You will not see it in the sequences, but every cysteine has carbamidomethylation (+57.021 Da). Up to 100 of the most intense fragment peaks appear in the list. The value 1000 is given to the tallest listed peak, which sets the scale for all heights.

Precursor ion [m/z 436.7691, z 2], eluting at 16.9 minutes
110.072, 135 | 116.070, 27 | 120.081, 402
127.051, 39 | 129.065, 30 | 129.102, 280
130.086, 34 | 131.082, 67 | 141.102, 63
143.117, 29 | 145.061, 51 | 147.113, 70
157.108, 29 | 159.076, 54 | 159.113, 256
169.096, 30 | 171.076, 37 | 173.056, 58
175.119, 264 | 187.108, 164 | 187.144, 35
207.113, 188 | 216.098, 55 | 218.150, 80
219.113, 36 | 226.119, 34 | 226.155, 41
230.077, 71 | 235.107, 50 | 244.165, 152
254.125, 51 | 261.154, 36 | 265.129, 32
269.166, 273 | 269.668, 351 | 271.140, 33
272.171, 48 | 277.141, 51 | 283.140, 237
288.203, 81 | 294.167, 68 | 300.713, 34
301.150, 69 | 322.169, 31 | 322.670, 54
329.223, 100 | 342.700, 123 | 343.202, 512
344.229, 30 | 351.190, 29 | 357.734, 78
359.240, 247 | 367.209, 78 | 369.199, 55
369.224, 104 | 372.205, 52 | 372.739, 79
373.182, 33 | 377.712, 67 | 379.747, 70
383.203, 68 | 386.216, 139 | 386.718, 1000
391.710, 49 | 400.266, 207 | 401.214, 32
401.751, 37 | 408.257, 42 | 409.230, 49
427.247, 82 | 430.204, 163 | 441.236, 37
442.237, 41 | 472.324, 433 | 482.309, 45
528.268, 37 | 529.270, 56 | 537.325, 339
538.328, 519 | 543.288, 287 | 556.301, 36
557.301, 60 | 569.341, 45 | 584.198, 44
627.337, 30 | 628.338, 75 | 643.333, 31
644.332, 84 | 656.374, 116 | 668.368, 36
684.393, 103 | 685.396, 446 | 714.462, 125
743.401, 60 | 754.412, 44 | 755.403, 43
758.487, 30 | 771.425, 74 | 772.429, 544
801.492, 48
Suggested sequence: ASK[GG]LAIR (prob. 80%); alternatively ASK[GG]IALR (prob. 10%)
Observed mass: 871.524 Da
Marked peaks (first sequence): 131.082 -> a_2, 157.108 -> y_1-H2O, 159.076 -> b_2, 175.119 -> y_1, 288.203 -> y_2, 357.734 -> y_5 2+, 359.240 -> y_3, 383.203 -> b_3-H2O, 401.214 -> b_3, 472.324 -> y_4, 714.462 -> y_5, 801.492 -> y_6

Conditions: The sample was prepared from Phaffia rhodozyma. Experimental condition: strain: CBS 6938; material: cells; time: 12 h culture; extract: K-ε-GG ubiquitin remnant peptide enrichment. Proteolysis was carried out with trypsin. Note that the data were acquired on Q Exactive HF-X with HCD fragmentation.